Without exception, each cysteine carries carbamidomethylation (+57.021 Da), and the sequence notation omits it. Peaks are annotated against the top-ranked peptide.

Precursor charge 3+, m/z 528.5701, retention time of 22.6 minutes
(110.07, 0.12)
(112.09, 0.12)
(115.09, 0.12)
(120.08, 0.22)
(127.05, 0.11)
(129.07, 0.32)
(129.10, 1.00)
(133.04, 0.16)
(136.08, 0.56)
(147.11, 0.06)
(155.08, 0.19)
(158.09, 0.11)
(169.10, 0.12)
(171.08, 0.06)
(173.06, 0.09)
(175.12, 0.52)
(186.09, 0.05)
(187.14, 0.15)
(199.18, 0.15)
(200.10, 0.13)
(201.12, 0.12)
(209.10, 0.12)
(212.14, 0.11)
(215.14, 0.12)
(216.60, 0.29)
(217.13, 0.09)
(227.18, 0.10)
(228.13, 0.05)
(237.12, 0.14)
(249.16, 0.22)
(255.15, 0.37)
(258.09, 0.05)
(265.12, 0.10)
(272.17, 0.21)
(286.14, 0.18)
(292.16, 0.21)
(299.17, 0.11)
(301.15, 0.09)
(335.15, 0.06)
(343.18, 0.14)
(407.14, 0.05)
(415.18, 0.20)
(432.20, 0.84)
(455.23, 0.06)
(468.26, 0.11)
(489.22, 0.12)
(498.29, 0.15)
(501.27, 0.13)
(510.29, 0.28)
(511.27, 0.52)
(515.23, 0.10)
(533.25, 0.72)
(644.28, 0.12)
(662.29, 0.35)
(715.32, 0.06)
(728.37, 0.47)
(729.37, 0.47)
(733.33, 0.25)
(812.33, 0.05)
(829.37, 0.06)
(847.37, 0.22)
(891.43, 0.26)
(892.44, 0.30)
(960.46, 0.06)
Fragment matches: 112.09: immonium R-NH3, 129.07: b2, 133.04: immonium C(cam), 136.08: immonium Y, 158.09: y1-NH3, 175.12: y1, 200.10: b3, 216.60: y3++, 299.17: int. LNA, 335.15: y2, 415.18: y3-NH3, 432.20: y3, 533.25: y4, 644.28: y5-H2O, 662.29: y5, 715.32: y6-H2O, 733.33: y6, 829.37: y7-H2O, 847.37: y7, 960.46: y8
Best match: GAACTYLNAETPCR
Confidence: firm
Elemental formula: C64H102N20O23S2 | Calculated monoisotopic mass: 1582.6868 Da | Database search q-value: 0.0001 | Organism: Myxococcus xanthus

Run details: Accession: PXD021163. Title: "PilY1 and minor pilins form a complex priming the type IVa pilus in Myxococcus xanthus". The biological material was derived from Myxococcus xanthus DK 1622. Experimental condition: strain: DK1622 derivative. The digestion used trypsin. MS used: Q Exactive.